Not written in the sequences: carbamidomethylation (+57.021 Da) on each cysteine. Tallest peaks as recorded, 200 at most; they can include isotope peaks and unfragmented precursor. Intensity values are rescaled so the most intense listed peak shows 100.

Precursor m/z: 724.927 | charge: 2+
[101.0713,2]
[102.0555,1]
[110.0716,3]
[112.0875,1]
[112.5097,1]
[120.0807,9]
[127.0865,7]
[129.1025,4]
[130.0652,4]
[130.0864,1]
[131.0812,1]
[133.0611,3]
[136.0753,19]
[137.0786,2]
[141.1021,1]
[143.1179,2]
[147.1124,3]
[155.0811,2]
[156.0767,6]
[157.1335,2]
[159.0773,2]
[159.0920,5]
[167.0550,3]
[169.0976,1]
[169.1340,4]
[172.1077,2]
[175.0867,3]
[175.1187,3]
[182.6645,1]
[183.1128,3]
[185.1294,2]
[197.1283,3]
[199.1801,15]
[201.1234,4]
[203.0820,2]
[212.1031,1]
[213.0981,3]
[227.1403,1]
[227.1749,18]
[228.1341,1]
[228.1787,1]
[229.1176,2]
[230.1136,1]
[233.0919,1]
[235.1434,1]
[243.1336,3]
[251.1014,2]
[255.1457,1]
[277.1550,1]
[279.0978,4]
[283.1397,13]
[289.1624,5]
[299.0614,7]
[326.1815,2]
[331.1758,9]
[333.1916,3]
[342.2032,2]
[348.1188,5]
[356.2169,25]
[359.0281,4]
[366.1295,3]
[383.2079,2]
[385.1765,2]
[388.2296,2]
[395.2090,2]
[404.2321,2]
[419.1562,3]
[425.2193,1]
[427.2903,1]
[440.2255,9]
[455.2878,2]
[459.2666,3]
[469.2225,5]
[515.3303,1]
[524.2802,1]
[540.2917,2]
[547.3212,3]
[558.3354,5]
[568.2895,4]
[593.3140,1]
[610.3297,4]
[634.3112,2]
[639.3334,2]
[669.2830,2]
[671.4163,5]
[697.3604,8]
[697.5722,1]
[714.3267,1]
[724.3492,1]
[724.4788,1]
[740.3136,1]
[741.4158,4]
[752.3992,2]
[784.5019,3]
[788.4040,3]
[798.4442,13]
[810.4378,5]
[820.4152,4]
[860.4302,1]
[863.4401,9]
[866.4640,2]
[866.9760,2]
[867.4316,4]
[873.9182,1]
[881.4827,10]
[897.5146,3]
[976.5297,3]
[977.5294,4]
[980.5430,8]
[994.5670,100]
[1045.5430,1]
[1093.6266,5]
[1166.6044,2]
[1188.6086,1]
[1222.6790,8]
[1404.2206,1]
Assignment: unidentified
Neutral mass: 1447.839 Da

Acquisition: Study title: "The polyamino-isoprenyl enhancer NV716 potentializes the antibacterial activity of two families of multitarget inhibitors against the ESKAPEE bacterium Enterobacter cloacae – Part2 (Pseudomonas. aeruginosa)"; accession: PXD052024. The sample material stems from Pseudomonas aeruginosa BWHPSA046. Recorded for this sample: strain: PAO1; material: total cell lysate; extract: streptavidin enrichment of desthiobiotin-clicked proteins. Proteolytic enzyme: trypsin. Acquisition was done on Q Exactive Plus. Peaks come from MaxQuant's processed lists, in which most multiply charged fragments are given as 1+.